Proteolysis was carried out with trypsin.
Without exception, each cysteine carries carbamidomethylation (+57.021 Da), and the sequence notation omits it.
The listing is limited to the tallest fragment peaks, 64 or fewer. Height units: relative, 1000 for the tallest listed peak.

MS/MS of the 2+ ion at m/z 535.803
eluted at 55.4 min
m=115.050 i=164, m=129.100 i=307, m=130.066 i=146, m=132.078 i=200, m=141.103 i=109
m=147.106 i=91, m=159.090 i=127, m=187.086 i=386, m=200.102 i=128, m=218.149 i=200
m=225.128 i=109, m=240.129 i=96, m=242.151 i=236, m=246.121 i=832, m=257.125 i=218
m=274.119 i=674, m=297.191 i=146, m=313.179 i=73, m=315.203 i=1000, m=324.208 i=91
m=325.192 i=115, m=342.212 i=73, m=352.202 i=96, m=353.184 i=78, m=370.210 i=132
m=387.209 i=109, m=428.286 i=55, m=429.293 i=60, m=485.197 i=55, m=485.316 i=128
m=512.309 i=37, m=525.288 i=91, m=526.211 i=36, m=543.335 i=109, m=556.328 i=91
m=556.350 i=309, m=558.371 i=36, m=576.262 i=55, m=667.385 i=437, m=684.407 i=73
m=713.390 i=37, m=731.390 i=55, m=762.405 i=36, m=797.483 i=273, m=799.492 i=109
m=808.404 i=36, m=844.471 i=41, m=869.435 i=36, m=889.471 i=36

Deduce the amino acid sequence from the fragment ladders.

The precursor appears at m/z 535.803 with charge 2+; its neutral mass is 1069.591 Da.

Stepping through the y ions from the C-terminus, beginning from water plus a proton (19.018):
y2 218.149: +199.131 = a gap consistent with A + K
y3 315.203: +97.054 = P
y4 428.286: +113.083 = L/I
y5 485.316: +57.030 = G
y6 556.350: +71.034 = A
y7 684.407: +128.057 = Q
y8 797.483: +113.076 = L/I
Gap from the last y ion to MH+: 273.12 = a gap consistent with C(+57.02) + L/I, or S + W

b ions read from the N-terminal end; the starting point is a proton (1.007):
b2 274.119: +273.112 = a gap consistent with C(+57.02) + L/I, or S + W
b3 387.209: +113.090 = L/I

What the steps support is (273.112 Da)LQAGLP(199.131 Da); they leave the rest open. Any L could be I.

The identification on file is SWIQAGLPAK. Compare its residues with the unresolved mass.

Gap 273.112 -> SW (273.111)
Gap 199.131 -> AK (199.132)
Calculated mass 1069.592 Da; observed 1069.591 Da.

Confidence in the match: secure
Assigned peaks:
159.09: imm. W
200.10: int QA
218.15: y2+
242.15: int IQ
246.12: a2+
257.13: int QAG
274.12: b2+
297.19: y3-H2O+
315.20: y3+
370.21: int IQAG
387.21: b3+
428.29: y4+
485.32: y5+
556.35: y6+
667.39: y7-NH3+
684.41: y7+
797.48: y8+